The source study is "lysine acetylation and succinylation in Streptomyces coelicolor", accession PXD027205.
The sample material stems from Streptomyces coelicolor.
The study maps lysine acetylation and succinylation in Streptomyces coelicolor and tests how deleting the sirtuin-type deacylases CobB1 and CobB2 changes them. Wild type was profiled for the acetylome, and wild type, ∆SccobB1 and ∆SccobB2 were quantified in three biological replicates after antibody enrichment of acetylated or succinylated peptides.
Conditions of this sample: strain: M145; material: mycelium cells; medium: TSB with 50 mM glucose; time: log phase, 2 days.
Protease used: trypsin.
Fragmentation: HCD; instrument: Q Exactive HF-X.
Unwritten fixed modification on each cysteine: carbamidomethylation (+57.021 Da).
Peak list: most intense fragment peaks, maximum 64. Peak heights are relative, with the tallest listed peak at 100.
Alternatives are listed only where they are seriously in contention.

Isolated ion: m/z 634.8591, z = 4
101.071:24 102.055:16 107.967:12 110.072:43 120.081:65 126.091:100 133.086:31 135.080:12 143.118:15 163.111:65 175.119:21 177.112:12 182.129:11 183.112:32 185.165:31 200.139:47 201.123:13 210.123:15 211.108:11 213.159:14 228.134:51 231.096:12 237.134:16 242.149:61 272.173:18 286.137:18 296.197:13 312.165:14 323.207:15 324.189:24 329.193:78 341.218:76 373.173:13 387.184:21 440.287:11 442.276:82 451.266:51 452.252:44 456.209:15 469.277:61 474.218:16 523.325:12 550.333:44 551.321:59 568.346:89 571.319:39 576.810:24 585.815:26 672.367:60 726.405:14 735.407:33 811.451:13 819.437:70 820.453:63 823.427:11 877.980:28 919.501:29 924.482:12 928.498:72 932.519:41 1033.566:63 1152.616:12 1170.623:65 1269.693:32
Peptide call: QVLQVITDK[Acetyl]SIVHTLFTEIGPR
Estimated confidence: confident
Precursor mass error: +0.5 ppm
Species: Streptomyces coelicolor
Precursor neutral mass: 2535.407 Da
Identified fragments:
101.07 a1
102.06 imm(E)
110.07 imm(H)
120.08 imm(F)
126.09 imm(K(ac)-NH3)
143.12 imm(K(ac))
175.12 y1
183.11 internal SI-H2O
185.17 internal VL-CO
200.14 a2
201.12 internal SI
210.12 b2-H2O
211.11 b2-NH3
213.16 internal VL
228.13 b2
231.10 internal TE
237.13 internal VH
242.15 internal LQ
272.17 y2
286.14 internal DK[Acetyl]
312.17 y3-NH3
323.21 b3-H2O
324.19 b3-NH3
329.19 y3
341.22 b3
373.17 internal DK[Acetyl]S
387.18 internal TDK[Acetyl]
440.29 internal VLQV
442.28 y4
451.27 b4-H2O
452.25 b4-NH3
469.28 b4
474.22 internal TDK[Acetyl]S
550.33 b5-H2O
551.32 b5-NH3
568.35 b5
571.32 y5
576.81 y10-H2O++
585.82 y10++
672.37 y6
726.41 y13-H2O++
735.41 y13++
811.45 y14-H2O++
819.44 y7
820.45 y14++
877.98 y15++
919.50 y16-H2O++
928.50 y16++
932.52 y8
1033.57 y9
1152.62 y10-H2O
1170.62 y10
1269.69 y11